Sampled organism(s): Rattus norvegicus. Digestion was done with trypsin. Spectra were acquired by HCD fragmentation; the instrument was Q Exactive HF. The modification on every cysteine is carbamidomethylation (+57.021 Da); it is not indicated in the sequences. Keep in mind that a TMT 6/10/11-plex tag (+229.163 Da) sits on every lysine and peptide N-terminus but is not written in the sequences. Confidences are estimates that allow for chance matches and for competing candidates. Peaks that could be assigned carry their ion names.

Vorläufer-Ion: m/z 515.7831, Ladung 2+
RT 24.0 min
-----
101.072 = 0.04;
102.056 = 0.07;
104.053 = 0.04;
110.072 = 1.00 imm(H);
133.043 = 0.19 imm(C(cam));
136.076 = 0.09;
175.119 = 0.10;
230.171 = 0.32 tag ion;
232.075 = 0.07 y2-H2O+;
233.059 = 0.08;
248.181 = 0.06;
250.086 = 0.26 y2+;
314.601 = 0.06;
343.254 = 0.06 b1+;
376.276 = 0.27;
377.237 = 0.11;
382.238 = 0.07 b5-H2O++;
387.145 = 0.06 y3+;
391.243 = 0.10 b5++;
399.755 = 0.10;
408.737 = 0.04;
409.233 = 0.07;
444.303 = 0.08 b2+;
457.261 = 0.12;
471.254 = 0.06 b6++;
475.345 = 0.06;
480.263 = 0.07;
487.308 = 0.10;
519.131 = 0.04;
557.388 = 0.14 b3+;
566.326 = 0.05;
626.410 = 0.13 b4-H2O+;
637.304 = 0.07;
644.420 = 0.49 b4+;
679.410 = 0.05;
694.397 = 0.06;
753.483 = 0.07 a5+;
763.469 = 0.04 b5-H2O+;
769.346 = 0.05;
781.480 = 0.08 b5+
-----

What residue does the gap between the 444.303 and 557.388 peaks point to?
Gap of 113.085 observed, consistent with residue mass 113.084 for leucine or isoleucine (L/I).

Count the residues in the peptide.
The peptide has 7 residues.

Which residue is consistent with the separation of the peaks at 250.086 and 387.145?
The gap equals 137.059 and corresponds to histidine (H), which has a residue mass of 137.059.

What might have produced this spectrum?
#1 LTLSHCA (confidence 90%)
#2 LTISHCA (confidence 5%)

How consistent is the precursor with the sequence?
Calculated m/z 515.7813 implies an error of +3.5 ppm.

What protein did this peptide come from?
ST8 alpha-N-acetyl-neuraminide alpha-2,8-sialyltransferase 3 (St8sia3, G3V8D0), residues 374 to 380 (shared; other genes: 2).

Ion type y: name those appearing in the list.
y2 and y3.